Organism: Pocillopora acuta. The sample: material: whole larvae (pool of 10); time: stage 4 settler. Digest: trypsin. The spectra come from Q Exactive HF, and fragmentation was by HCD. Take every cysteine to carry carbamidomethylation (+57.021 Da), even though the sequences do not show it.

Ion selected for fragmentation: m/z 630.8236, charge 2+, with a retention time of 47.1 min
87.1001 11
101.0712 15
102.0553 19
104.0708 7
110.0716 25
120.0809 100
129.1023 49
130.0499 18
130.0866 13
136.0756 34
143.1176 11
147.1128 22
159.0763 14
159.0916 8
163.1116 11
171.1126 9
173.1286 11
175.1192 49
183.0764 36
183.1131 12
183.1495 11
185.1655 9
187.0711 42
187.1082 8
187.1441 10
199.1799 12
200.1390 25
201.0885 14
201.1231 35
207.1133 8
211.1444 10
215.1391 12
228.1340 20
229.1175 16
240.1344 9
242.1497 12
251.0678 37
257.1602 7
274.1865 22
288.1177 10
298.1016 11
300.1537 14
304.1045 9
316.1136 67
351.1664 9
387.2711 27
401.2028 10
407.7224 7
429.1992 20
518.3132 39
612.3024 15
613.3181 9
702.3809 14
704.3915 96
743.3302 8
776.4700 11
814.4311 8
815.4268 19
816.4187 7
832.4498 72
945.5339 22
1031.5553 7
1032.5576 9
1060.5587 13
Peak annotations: {"immonium Q": 101.0712, "a1": 102.0553, "b1": 130.0499, "internal-AD-CO": 159.0763, "immonium W": 159.0916, "y1": 175.1192, "b2-H2O": 183.0764, "internal-AD": 187.0711, "b2": 201.0885, "internal-DL-CO": 201.1231, "internal-DL": 229.1175, "internal-LQ": 242.1497, "y2-NH3": 257.1602, "y2": 274.1865, "a3": 288.1177, "b3-H2O": 298.1016, "internal-ADL": 300.1537, "b3": 316.1136, "y3": 387.2711, "a4": 401.2028, "b4": 429.1992, "y4": 518.3132, "y5": 704.3915, "b6": 743.3302, "y6-NH3": 815.4268, "y6": 832.4498, "y7": 945.5339, "y8": 1060.5587}
Suggested sequence: [Acetyl]-SADLQWMIVR
Assignment confidence: 99%
Mods: acetylation on the N-terminus
Calculated mass: 1259.6332 Da
Intensity explained: 56%
Bond coverage: 9 of 9
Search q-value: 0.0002
Observed mass: 1259.633 Da
Stretches of unproven order: none